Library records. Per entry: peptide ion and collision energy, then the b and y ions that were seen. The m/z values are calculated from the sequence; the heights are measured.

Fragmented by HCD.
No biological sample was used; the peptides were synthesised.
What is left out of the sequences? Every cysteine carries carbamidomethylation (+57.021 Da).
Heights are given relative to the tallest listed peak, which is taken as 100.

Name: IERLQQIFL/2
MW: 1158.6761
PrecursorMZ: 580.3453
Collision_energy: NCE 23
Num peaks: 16
132.10 5 y1
243.13 2 b2
279.17 61 y2
384.72 26 b6++
392.25 4 y3
399.24 2 b3
441.26 41 b7++
512.32 3 b4
514.80 32 b8++
520.31 3 y4
640.38 8 b5
768.44 31 b6
881.52 100 b7
917.56 3 y7
1028.59 13 b8
1046.60 1 y8

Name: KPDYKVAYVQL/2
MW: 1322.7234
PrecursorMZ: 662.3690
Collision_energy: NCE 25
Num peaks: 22
132.10 6 y1
226.15 15 b2
260.16 56 y2
341.18 11 b3
359.23 12 y3
483.26 5 b8++
504.25 12 b4
522.29 4 y4
532.79 22 b9++
593.33 3 y5
596.82 90 b10++
598.32 13 y10++
632.34 7 b5
731.41 12 b6
802.45 17 b7
820.49 4 y7
965.51 31 b8
983.56 11 y8
1064.58 100 b9
1098.58 14 y9
1192.64 4 b10
1195.64 29 y10

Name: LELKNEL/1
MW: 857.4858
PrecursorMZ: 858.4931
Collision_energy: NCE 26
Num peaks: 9
243.13 36 b2
356.22 36 b3
375.19 5 y3
484.31 32 b4
503.28 50 y4
598.36 64 b5
616.37 77 y5
727.40 100 b6
745.41 14 y6

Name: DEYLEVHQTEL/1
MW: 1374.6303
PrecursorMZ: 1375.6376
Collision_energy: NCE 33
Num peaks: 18
245.08 22 b2
261.14 1 y2
362.19 1 y3
408.14 66 b3
490.25 10 y4
521.22 39 b4
627.31 100 y5
650.27 72 b5
726.38 18 y6
749.34 29 b6
855.42 9 y7
886.39 50 b7
968.50 4 y8
1014.45 37 b8
1115.50 16 b9
1131.57 3 y9
1244.54 11 b10
1260.61 2 y10

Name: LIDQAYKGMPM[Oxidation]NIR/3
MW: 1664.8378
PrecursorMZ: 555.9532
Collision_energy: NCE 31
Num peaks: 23
175.12 6 y1
227.18 16 b2
323.67 12 y5++
342.20 4 b3
402.25 2 y3
470.26 4 b4
481.75 10 y8++
541.30 2 b5
549.28 2 y4
563.28 12 y9++
598.80 14 y10++
646.33 29 y5
662.83 14 y11++
704.36 1 b6
720.34 100 y12++
776.88 22 y13++
777.37 19 y6
834.40 31 y7
889.48 3 b8
962.49 10 y8
1020.52 2 b9
1125.55 5 y9
1196.59 2 y10

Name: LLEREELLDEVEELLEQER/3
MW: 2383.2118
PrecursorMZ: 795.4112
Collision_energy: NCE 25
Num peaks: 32
175.12 17 y1
227.18 8 b2
304.16 20 y2
385.71 3 b6++
394.22 4 y6++
432.22 33 y3
442.25 6 b7++
523.26 5 y8++
556.30 29 b9++
561.26 98 y4
620.82 60 b10++
670.36 32 b11++
674.35 100 y5
734.88 31 b12++
770.40 15 b6
787.43 53 y6
799.40 64 b13++
855.94 11 b14++
883.49 29 b7
916.47 56 y7
977.01 3 b16++
996.57 34 b8
1045.52 75 y8
1111.60 27 b9
1144.58 15 y9
1240.64 60 b10
1273.63 6 y10
1339.71 32 b11
1388.65 7 y11
1468.75 11 b12
1597.80 15 b13
1710.88 4 b14